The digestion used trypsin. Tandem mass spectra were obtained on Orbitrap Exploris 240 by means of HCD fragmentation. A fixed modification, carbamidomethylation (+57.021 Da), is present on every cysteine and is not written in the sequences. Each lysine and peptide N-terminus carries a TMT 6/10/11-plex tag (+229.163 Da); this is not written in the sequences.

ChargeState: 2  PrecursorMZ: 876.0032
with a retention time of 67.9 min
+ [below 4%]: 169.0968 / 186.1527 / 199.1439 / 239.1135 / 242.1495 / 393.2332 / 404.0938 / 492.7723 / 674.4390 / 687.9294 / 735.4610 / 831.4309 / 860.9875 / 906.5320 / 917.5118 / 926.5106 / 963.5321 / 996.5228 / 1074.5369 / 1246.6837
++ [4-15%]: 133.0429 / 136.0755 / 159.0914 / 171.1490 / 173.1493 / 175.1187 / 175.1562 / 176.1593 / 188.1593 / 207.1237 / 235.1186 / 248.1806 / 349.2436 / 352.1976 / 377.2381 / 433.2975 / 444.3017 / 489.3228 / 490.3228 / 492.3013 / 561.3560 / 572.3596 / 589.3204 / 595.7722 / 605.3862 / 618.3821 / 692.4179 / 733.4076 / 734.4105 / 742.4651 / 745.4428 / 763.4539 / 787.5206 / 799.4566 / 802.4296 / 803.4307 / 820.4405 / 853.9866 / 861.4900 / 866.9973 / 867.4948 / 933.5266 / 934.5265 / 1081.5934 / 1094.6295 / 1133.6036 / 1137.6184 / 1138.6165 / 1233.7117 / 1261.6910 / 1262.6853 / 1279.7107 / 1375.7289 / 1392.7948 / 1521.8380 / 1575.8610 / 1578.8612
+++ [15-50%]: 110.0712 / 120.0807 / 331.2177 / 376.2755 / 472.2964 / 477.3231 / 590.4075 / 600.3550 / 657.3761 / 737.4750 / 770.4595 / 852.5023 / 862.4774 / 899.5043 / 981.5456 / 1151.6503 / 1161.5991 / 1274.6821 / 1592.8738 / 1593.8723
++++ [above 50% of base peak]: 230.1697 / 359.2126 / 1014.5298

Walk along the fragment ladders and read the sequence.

The 2+ precursor at m/z 876.0032 corresponds to a neutral mass of 1749.992 Da.

y series, read from the C-terminus, starting from water plus a proton (19.018):
y1 376.2755: +357.2577 = K(+229.16)
y2 477.3231: +101.0476 = T
y3 590.4075: +113.0844 = L/I
y4 737.4750: +147.0675 = F
y5 852.5023: +115.0273 = D
y6 981.5456: +129.0433 = E
y7 1094.6295: +113.0839 = L/I
y8 1151.6503: +57.0208 = G
y9 1279.7107: +128.0604 = Q
y10 1392.7948: +113.0841 = L/I
Delta mass, final y ion to intact peptide (MH+): 358.20 = E with the terminal +229.16

b ions in order from the N-terminus, measured from a proton (1.007):
b1 359.2126: +358.2053 = E with the terminal +229.16
b2 472.2964: +113.0838 = L/I
b3 600.3550: +128.0586 = Q
b4 657.3761: +57.0211 = G
b5 770.4595: +113.0834 = L/I
b6 899.5043: +129.0448 = E
b7 1014.5298: +115.0255 = D
b8 1161.5991: +147.0693 = F
b9 1274.6821: +113.0830 = L/I
b10 1375.7289: +101.0468 = T
Last b -> MH+ - H2O (whole peptide): 357.26 = K(+229.16)

The matched peptide is ELQGLEDFITK, calculated mass 1749.992 Da. Telling L from I takes more than these masses.

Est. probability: 99%
Peak annotations: y1 376.2755 | y2 477.3231 | y3 590.4075 | y4 737.4750 | y5 852.5023 | y6 981.5456 | y7 1094.6295 | y8 1151.6503 | y9 1279.7107 | y10 1392.7948 | b1 359.2126 | b2 472.2964 | b3 600.3550 | b4 657.3761 | b5 770.4595 | b6 899.5043 | b7 1014.5298 | b8 1161.5991 | b9 1274.6821 | b10 1375.7289 | y6-H2O 963.5321 | y9-H2O 1261.6910 | y9-NH3 1262.6853 | b7-H2O 996.5228 | a1 331.2177 | a2 444.3017 | a3 572.3596 | a5 742.4651 | a8 1133.6036 | a9 1246.6837 | prec-H2O++ 866.9973 | prec-NH3++ 867.4948 | internal LQ 242.1495 | immonium F 120.0807 | whole tag 230.1697